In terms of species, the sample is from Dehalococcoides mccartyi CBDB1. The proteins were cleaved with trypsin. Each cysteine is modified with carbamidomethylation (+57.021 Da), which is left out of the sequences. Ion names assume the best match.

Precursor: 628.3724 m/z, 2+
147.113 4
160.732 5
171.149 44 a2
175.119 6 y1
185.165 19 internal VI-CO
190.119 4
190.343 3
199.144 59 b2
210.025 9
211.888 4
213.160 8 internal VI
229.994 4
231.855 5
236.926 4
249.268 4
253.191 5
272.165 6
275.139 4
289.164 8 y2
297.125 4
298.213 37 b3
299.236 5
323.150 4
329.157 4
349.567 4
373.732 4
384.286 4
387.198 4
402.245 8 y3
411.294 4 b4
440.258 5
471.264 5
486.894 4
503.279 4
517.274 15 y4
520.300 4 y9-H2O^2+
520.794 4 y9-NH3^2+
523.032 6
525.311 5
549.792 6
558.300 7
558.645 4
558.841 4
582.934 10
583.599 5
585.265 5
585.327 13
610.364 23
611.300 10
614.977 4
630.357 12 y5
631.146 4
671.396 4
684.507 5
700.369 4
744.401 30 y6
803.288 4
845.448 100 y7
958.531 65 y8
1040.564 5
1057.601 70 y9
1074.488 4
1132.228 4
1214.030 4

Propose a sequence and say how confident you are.
1. VVVITNIDINR - very strong